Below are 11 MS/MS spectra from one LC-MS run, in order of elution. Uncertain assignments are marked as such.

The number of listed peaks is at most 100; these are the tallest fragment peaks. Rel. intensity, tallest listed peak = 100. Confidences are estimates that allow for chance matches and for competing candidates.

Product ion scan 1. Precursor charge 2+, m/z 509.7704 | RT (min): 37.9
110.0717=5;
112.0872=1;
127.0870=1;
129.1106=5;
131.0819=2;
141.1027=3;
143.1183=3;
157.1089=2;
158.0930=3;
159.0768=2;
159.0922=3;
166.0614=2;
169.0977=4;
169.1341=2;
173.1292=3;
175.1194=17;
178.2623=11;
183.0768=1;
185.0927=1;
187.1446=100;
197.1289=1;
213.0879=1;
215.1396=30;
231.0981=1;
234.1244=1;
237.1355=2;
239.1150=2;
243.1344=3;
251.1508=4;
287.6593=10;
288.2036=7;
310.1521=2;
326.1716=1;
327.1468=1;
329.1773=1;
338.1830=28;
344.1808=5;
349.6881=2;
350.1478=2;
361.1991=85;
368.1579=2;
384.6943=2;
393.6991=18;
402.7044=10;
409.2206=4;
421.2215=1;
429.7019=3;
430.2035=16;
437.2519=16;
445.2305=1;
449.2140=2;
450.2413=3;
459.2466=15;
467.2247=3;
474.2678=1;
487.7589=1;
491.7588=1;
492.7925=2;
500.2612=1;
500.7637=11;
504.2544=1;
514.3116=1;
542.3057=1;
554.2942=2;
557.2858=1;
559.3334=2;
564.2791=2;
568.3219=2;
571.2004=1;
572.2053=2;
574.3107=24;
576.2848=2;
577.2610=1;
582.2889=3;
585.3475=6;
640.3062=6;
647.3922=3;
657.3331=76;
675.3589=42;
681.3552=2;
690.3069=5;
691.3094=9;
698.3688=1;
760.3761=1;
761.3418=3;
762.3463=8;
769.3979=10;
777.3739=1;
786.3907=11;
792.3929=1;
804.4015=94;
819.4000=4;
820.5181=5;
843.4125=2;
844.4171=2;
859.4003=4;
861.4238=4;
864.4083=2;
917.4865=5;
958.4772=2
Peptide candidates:
- ISHLTEYR | 40%
Neutral mass: 1017.526 Da
Interpreted peaks: b3 at 338.1830, y1 at 175.1194, precursor-H2O^2 at 500.7637, imm. H at 110.0717, y3 at 467.2247, a2 at 173.1292, y1-NH3 at 158.0930, y1-H2O at 157.1089, y3-H2O at 449.2140, b6 at 681.3552, b7 at 844.4171, imm. R-NH3 at 112.0872

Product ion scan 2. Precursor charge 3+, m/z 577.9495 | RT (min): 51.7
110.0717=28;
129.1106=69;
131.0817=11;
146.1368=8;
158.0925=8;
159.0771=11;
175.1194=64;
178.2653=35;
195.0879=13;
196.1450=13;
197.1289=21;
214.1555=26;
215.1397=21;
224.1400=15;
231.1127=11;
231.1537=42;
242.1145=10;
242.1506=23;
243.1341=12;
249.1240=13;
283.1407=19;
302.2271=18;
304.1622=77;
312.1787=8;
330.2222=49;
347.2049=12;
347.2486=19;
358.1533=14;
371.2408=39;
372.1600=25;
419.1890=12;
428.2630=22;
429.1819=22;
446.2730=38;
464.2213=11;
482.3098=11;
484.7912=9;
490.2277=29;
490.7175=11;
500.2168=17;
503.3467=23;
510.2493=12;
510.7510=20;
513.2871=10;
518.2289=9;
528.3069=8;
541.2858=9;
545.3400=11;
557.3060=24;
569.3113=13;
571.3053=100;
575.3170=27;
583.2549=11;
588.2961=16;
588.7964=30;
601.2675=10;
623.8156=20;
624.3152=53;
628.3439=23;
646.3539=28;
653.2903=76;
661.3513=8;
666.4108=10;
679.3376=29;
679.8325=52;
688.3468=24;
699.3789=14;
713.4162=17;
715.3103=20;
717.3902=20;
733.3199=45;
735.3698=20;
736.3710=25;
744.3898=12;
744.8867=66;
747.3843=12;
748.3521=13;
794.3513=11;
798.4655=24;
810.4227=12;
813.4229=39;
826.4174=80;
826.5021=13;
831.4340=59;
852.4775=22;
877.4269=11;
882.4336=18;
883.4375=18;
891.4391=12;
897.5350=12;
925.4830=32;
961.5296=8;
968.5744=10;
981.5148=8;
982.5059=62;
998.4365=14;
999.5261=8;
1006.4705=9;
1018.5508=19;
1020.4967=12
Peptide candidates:
- EIM[Oxidation]GATNPANAAEGTIR | 99%
Explained intensity: 30%
Neutral mass: 1730.827 Da
Interpreted peaks: y1 at 175.1194, y10-NH3 at 982.5059, y8 at 831.4340, b7 at 733.3199, y3-H2O at 371.2408, y8-H2O at 813.4229, y4 at 446.2730, y6 at 646.3539, y5 at 575.3170, b3-H2O at 372.1600, y5-H2O at 557.3060, y6-H2O at 628.3439, y4-H2O at 428.2630, b4-H2O at 429.1819, a2 at 215.1397, b7-H2O at 715.3103, y7 at 717.3902, internal NPA at 283.1407, b5-H2O at 500.2168, b10-NH3 at 998.4365, y7-H2O at 699.3789, b2 at 243.1341, b6-H2O at 601.2675, b5 at 518.2289, y10 at 999.5261, y1-NH3 at 158.0925, y10-H2O at 981.5148

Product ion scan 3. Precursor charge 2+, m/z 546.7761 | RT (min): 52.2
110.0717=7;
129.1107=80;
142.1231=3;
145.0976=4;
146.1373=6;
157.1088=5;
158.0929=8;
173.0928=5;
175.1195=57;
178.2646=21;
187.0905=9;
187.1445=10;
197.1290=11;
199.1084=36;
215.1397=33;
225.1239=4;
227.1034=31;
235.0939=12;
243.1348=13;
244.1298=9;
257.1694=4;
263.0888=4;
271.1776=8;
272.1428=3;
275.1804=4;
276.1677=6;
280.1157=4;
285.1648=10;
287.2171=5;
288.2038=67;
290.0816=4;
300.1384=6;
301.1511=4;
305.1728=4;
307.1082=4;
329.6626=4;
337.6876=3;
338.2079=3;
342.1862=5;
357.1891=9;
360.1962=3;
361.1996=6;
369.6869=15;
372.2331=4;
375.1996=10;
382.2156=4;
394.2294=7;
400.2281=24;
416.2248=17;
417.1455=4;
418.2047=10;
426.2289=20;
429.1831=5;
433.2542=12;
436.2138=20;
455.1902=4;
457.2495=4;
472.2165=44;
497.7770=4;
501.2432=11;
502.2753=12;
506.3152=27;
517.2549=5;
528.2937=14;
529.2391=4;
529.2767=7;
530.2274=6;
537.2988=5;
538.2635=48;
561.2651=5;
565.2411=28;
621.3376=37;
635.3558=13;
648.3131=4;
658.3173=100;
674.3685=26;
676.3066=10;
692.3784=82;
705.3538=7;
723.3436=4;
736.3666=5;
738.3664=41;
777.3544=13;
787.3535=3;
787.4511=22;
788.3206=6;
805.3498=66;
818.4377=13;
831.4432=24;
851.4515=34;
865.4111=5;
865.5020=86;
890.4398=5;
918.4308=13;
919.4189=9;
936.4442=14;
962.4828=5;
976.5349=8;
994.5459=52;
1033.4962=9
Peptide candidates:
- RAEDGFELR | 99%
Explained intensity: 28%
Neutral mass: 1091.538 Da
Interpreted peaks: y2 at 288.2038, b7 at 805.3498, y1 at 175.1195, precursor-NH3^2 at 538.2635, b4 at 472.2165, y5 at 621.3376, y8 at 936.4442, b8 at 918.4308, a7 at 777.3544, a5 at 501.2432, b6 at 676.3066, y8-NH3 at 919.4189, b3 at 357.1891, y1-NH3 at 158.0929, y2-NH3 at 271.1776, b7-NH3 at 788.3206, y7 at 865.4111, y6 at 736.3666, y1-H2O at 157.1088, a8 at 890.4398, b4-NH3 at 455.1902, b5 at 529.2391, a6 at 648.3131

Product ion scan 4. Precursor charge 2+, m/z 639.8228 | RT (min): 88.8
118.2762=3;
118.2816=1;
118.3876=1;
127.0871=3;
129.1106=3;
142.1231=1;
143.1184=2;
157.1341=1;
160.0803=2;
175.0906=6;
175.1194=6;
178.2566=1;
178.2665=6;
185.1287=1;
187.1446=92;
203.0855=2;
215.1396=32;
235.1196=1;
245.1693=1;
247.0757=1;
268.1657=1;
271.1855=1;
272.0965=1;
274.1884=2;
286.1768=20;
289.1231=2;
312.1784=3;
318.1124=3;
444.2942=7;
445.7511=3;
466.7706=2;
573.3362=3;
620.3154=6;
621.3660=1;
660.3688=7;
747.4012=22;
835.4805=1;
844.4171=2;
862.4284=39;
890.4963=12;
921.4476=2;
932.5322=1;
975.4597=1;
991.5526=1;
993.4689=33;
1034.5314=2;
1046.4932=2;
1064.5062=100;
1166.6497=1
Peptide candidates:
- TIAMDSSEGLVR | 99%
Explained intensity: 85%
Neutral mass: 1277.631 Da
Interpreted peaks: y10 at 1064.5062, a2 at 187.1446, y8 at 862.4284, y9 at 993.4689, b2 at 215.1396, y7 at 747.4012, b3 at 286.1768, y6 at 660.3688, y4 at 444.2942, y1 at 175.1194, internal AM-CO at 175.0906, y5 at 573.3362, internal AMD at 318.1124, internal AM at 203.0855, y10-H2O at 1046.4932, y2 at 274.1884, y8-H2O at 844.4171, internal IA at 185.1287, internal MD at 247.0757, internal IA-CO at 157.1341, b3-H2O at 268.1657, y9-H2O at 975.4597

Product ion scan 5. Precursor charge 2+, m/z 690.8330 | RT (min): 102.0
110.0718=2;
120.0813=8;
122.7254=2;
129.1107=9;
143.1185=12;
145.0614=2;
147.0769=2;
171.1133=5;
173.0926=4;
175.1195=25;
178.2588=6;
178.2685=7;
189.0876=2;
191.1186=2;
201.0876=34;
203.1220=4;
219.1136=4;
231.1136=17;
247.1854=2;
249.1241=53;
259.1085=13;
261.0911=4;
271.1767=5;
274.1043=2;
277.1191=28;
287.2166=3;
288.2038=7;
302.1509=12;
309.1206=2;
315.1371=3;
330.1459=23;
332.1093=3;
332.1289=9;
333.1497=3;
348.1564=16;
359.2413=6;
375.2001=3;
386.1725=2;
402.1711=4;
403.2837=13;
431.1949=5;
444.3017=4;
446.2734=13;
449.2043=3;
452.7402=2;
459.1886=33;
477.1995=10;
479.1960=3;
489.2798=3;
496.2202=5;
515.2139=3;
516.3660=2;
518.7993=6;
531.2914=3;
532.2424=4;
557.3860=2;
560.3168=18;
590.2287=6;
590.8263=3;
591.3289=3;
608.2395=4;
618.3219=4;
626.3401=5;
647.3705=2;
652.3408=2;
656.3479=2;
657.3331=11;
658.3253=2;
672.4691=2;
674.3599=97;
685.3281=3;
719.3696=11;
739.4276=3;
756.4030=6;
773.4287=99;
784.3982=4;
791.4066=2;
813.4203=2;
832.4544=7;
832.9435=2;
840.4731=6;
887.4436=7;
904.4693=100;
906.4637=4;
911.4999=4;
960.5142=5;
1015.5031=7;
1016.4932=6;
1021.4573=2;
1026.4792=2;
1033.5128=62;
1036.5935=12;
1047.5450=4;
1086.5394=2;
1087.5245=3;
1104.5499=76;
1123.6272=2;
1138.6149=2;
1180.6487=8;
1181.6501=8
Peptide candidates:
- EFAEMVNNSALR | 99%
Explained intensity: 75%
Neutral mass: 1379.651 Da
Interpreted peaks: y8 at 904.4693, y7 at 773.4287, y6 at 674.3599, y10 at 1104.5499, y9 at 1033.5128, a2 at 249.1241, internal AE at 201.0876, b4-H2O at 459.1886, b2 at 277.1191, y1 at 175.1195, b3-H2O at 330.1459, y5 at 560.3168, b3 at 348.1564, b2-H2O at 259.1085, y4 at 446.2734, y6-NH3 at 657.3331, b4 at 477.1995, internal AEM at 332.1289, imm. F at 120.0813, y9-H2O at 1015.5031, y8-NH3 at 887.4436, y2 at 288.2038, y3 at 359.2413, y9-NH3 at 1016.4932, y7-NH3 at 756.4030, b5-H2O at 590.2287, internal AEMV at 431.1949, y2-NH3 at 271.1767, internal EM at 261.0911, internal FA at 219.1136, b5 at 608.2395, internal AE-CO at 173.0926, y10-NH3 at 1087.5245, a4 at 449.2043, internal FAEM at 479.1960, y10-H2O at 1086.5394, internal FA-CO at 191.1186, y8^2 at 452.7402, y6-H2O at 656.3479

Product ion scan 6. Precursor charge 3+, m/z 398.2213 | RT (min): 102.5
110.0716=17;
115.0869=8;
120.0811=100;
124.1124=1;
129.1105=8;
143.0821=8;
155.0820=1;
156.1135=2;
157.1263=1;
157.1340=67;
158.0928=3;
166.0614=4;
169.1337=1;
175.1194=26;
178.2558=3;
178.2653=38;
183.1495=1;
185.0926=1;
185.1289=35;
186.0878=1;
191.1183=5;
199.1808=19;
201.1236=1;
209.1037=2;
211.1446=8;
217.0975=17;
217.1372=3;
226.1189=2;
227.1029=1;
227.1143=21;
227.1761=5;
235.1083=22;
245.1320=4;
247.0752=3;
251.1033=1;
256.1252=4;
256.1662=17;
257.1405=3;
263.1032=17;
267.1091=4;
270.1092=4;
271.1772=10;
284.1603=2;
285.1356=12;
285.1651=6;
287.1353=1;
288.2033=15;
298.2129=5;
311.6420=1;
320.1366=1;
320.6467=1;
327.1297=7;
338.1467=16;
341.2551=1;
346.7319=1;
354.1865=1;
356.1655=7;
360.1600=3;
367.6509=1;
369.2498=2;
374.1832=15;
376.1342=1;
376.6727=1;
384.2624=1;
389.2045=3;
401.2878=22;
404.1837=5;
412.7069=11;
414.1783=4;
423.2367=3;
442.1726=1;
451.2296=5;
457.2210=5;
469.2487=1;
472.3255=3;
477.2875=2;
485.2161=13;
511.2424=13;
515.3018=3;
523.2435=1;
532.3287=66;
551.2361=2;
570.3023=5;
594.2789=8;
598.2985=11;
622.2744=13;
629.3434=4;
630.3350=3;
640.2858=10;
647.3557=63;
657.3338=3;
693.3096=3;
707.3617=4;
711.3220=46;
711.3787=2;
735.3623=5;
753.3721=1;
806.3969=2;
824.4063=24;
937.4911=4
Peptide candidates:
- LAALIAEHFHA | 99%
Explained intensity: 53%
Neutral mass: 1191.642 Da
Interpreted peaks: imm. F at 120.0811, a2 at 157.1340, y6 at 711.3220, b2 at 185.1289, y7 at 824.4063, y2 at 227.1143, internal LI-CO at 199.1808, imm. H at 110.0716, b3 at 256.1662, internal AEH at 338.1467, y3 at 374.1832, y4 at 511.2424, internal AEHF at 485.2161, y5-H2O at 622.2744, internal HF at 285.1356, y7^2 at 412.7069, y5 at 640.2858, internal AA at 143.0821, internal AA-CO at 115.0869, y6^2 at 356.1655, internal IAEH at 451.2296, internal LI at 227.1761, internal ALI at 298.2129, y8 at 937.4911, internal EHF at 414.1783, internal EH at 267.1091, y4^2 at 256.1252, y6-H2O at 693.3096, internal HF-CO at 257.1405, internal EHFH at 551.2361, y7-H2O at 806.3969, b4 at 369.2498, y2-H2O at 209.1037, internal AEH-H2O at 320.1366, y5-H2O^2 at 311.6420, y8^2 at 469.2487, a4 at 341.2551, y5^2 at 320.6467

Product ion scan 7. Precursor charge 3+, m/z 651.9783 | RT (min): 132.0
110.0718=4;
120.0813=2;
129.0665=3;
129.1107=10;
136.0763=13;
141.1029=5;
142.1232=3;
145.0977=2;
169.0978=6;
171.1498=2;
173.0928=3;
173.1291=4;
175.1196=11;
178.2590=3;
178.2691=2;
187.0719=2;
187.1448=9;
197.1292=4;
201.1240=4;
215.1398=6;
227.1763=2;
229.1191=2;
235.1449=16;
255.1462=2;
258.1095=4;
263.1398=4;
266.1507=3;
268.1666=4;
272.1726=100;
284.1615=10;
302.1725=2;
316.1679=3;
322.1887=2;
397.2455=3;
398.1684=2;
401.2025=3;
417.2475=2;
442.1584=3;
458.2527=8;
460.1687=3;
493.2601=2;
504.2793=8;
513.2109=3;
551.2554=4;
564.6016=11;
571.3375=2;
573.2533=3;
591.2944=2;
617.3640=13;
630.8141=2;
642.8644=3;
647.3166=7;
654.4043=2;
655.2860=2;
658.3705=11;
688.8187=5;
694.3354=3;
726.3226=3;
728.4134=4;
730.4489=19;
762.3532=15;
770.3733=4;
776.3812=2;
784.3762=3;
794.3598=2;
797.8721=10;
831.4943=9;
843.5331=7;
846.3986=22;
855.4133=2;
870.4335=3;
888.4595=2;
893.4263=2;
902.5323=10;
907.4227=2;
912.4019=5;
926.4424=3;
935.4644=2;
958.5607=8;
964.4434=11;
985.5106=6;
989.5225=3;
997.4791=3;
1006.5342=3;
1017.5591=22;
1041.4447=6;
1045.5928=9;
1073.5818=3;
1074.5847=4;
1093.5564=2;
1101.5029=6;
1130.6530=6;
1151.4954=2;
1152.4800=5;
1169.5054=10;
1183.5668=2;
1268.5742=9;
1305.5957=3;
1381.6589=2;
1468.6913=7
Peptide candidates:
- VYPAFAGFHGMEETIER | 99%
Explained intensity: 24%
Neutral mass: 1952.913 Da
Interpreted peaks: y15^2 at 846.3986, a2 at 235.1449, y13^2 at 762.3532, imm. Y at 136.0763, y8 at 964.4434, y15^3 at 564.6016, y1 at 175.1196, y14^2 at 797.8721, y9 at 1101.5029, y12^2 at 688.8187, imm. H at 110.0718, b2 at 263.1398, y9^2 at 551.2554, y11 at 1305.5957, internal PAF at 316.1679, y7 at 907.4227, y3 at 417.2475, y6 at 776.3812, imm. F at 120.0813, internal PAFAGF at 591.2944

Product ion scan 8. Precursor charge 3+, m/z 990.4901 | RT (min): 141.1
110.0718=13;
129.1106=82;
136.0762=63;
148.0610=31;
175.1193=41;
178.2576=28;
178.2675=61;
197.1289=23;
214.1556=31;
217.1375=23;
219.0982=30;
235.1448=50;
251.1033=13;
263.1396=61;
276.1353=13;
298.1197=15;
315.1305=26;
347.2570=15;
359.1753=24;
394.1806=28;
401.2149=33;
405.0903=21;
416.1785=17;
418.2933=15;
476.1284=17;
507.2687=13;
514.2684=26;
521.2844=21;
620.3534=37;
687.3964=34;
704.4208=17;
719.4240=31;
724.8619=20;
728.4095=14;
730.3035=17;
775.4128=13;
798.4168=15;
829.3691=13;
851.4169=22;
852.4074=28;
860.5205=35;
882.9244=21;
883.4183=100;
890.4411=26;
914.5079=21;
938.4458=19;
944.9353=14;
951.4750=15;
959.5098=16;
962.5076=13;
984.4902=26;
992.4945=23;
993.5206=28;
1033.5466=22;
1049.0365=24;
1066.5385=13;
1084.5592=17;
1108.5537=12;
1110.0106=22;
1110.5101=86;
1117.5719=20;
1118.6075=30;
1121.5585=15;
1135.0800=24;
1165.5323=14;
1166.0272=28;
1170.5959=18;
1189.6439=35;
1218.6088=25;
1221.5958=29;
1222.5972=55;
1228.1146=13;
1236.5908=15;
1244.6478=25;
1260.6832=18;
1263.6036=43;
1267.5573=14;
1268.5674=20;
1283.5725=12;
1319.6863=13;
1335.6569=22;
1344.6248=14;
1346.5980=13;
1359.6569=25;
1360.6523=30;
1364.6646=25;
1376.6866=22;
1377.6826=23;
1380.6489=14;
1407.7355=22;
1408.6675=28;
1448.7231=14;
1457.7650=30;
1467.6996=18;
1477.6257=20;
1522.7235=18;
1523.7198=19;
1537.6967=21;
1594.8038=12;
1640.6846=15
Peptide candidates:
- QLSGEDATALGFNAHGGVGC[Carbamidomethyl]ISVTANVAPR | 90%
Explained intensity: 20%
Neutral mass: 2968.448 Da
Interpreted peaks: b19-NH3^2 at 883.4183, y1 at 175.1193, a2 at 214.1556, y15 at 1457.7650, y18^2 at 890.4411, precursor-H2O^3 at 984.4902, y12 at 1244.6478, y28^2 at 1364.6646, y23^2 at 1135.0800, y21^2 at 1049.0365, y20^2 at 992.4945, b19-H2O^2 at 882.9244, y9 at 914.5079, y24^2 at 1170.5959, y22^2 at 1084.5592, y7 at 728.4095, y25^2 at 1228.1146, imm. H at 110.0718, y16 at 1594.8038

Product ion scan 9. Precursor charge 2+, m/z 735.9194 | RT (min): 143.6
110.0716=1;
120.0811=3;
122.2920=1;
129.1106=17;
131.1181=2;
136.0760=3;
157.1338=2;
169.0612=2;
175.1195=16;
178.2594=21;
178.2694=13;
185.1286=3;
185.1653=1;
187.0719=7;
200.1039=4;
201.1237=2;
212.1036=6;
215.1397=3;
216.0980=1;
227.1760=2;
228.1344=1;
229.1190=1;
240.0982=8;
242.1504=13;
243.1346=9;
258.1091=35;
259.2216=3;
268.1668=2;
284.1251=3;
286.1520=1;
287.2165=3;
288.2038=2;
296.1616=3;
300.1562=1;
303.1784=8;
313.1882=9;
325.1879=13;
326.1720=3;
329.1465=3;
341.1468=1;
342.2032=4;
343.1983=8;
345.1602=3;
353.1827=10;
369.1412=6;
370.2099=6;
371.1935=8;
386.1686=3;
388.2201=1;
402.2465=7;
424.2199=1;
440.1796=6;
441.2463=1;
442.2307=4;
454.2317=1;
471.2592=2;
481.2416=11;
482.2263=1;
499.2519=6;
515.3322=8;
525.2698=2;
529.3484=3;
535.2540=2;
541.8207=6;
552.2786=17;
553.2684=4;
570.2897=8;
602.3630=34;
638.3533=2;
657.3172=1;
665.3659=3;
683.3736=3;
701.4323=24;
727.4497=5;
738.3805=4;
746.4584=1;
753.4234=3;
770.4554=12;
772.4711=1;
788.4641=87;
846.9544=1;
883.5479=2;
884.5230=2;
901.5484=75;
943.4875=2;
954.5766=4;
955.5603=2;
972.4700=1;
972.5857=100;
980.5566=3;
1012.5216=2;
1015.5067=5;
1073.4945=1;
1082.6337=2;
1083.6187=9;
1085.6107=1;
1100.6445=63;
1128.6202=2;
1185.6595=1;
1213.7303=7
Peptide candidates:
- EGALQALSVSLVQR | 99%
Explained intensity: 77%
Neutral mass: 1469.824 Da
Interpreted peaks: y9 at 972.5857, y7 at 788.4641, y8 at 901.5484, y10 at 1100.6445, b3 at 258.1091, y5 at 602.3630, y6 at 701.4323, b6-H2O at 552.2786, y1 at 175.1195, internal LQ at 242.1504, y7-H2O at 770.4554, b5-H2O at 481.2416, b4-H2O at 353.1827, y10-NH3 at 1083.6187, internal ALQ at 313.1882, b6 at 570.2897, a4 at 343.1983, b4 at 371.1935, y4 at 515.3322, y2 at 303.1784, b3-H2O at 240.0982, b2 at 187.0719, y3 at 402.2465, y11 at 1213.7303, b5 at 499.2519, internal GALQ at 370.2099, y10-H2O^2 at 541.8207, y9-H2O at 954.5766, internal QA at 200.1039, b6-NH3 at 553.2684, internal AL at 185.1286, b7-H2O at 665.3659, b7 at 683.3736, b2-H2O at 169.0612, internal AL-CO at 157.1338, y10-H2O at 1082.6337, y8-NH3 at 884.5230, internal LS at 201.1237, y9-NH3 at 955.5603, a5 at 471.2592, b5-NH3 at 482.2263, internal VQ at 228.1344, y2-NH3 at 286.1520

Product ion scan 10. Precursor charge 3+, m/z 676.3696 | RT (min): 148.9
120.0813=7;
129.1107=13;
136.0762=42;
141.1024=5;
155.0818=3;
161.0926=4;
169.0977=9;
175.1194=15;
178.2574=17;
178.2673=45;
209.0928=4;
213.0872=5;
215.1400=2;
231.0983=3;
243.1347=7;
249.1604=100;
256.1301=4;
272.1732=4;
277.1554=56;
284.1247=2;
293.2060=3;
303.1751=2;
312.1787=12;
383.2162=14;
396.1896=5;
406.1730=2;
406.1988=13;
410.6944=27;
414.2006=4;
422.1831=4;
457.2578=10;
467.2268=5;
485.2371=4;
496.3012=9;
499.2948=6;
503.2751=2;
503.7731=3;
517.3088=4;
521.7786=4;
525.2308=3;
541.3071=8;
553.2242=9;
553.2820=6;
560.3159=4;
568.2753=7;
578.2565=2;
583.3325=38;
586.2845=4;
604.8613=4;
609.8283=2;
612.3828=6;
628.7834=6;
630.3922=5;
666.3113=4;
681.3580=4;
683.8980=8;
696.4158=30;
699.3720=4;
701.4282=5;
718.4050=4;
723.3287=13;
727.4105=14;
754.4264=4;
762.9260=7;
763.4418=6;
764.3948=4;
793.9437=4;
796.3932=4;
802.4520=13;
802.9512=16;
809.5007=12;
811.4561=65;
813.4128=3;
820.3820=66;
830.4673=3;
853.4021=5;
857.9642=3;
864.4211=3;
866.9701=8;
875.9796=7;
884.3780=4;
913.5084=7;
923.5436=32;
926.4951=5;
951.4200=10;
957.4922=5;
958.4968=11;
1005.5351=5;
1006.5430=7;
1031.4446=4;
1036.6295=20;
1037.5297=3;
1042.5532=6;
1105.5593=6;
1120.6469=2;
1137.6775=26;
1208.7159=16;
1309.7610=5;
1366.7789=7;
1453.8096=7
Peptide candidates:
- YLEPASGTATLNLLSLAHR | 99%
Explained intensity: 59%
Neutral mass: 2026.087 Da
Interpreted peaks: a2 at 249.1604, y16^2 at 811.4561, b2 at 277.1554, imm. Y at 136.0762, y5 at 583.3325, y8 at 923.5436, y6 at 696.4158, y10 at 1137.6775, y9 at 1036.6295, y16-NH3^2 at 802.9512, y11 at 1208.7159, y1 at 175.1194, y14^2 at 727.4105, y3 at 383.2162, y16-H2O^2 at 802.4520, b3 at 406.1988, y2 at 312.1787, y7 at 809.5007, internal PA at 169.0977, y4 at 496.3012, y13^2 at 683.8980, y17-H2O^2 at 866.9701, y16^3 at 541.3071, y14 at 1453.8096, internal LE at 243.1347, y15^2 at 762.9260, y17^2 at 875.9796, y13 at 1366.7789, internal PA-CO at 141.1024, y12 at 1309.7610, b4-H2O at 485.2371, internal PAS at 256.1301, y14-H2O^2 at 718.4050, internal PASGT at 414.2006, y11^2 at 604.8613, internal TL at 215.1400, y10-NH3 at 1120.6469

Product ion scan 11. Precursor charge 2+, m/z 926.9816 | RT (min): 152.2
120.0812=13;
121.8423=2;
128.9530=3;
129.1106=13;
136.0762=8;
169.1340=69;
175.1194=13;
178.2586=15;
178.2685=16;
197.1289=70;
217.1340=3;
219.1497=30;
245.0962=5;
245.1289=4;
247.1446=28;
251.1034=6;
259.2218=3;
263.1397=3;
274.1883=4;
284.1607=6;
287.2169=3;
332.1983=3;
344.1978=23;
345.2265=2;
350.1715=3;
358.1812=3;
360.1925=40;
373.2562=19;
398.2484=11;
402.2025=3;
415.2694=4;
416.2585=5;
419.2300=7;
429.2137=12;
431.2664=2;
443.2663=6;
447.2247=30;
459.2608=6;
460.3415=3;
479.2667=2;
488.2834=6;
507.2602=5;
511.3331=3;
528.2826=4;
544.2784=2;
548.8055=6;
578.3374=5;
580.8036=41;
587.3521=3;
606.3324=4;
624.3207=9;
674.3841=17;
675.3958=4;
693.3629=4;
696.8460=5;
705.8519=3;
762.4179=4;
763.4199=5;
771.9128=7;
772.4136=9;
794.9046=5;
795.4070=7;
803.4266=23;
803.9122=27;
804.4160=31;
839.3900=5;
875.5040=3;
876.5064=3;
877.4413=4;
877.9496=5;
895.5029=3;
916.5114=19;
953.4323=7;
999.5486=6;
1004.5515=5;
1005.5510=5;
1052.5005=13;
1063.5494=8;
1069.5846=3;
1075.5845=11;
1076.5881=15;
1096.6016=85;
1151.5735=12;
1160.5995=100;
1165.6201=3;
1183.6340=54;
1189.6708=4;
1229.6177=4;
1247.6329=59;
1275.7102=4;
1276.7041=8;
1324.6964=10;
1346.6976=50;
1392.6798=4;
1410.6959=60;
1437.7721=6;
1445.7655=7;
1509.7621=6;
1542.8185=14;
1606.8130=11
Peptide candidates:
- VFPVYSPM[Oxidation]IESVDVVR | 99%
Explained intensity: 81%
Neutral mass: 1851.949 Da
Interpreted peaks: y10 at 1160.5995, y10-CH4SO at 1096.6016, internal PV at 197.1289, internal PV-CO at 169.1340, y12 at 1410.6959, y11 at 1247.6329, y11-CH4SO at 1183.6340, y12-CH4SO at 1346.6976, y10^2 at 580.8036, internal PVY at 360.1925, y14^2 isotope at 804.4160, a2 at 219.1497, internal PVYS at 447.2247, b2 at 247.1446, y14^2 at 803.9122, y7 at 803.4266, b3 at 344.1978, y8 at 916.5114, y3 at 373.2562, y6 at 674.3841, y14-CH4SO at 1542.8185, imm. F at 120.0812, y1 at 175.1194, y14 at 1606.8130, y14-CH4SO^2 isotope at 772.4136, y11^2 at 624.3207, imm. Y at 136.0762, y9 at 1063.5494, y13-CH4SO at 1445.7655, y14-CH4SO^2 at 771.9128, y14-H2O^2 isotope at 795.4070, internal YS at 251.1034, y13 at 1509.7621, b4 at 443.2663, y4 at 488.2834, y9-CH4SO at 999.5486, y10-CH4SO^2 at 548.8055, y14-H2O^2 at 794.9046, y12-H2O^2 at 696.8460, internal FPVY at 507.2602, y15^2 isotope at 877.9496, internal PM[Oxidation] at 245.0962, a5 at 578.3374, y2 at 274.1883, y12-H2O at 1392.6798, internal FP at 245.1289, b6 at 693.3629, a4 at 415.2694, b5 at 606.3324, y11-H2O at 1229.6177, y15^2 at 877.4413, internal VY at 263.1397, internal VYS at 350.1715, internal FP-CO at 217.1340, internal PM[Oxidation]I at 358.1812, y5 at 587.3521, y12^2 at 705.8519, internal PVYSP at 544.2784

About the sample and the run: Species: Rhizobium etli CFN 42. Sample conditions: strain: CFN42; material: free-living cells; setting: free-living culture; time: 6 h growth; medium: minimal medium with ammonium chloride and succinate. Enzyme: trypsin. The measurements used LTQ as the mass spectrometer and HCD for fragmentation.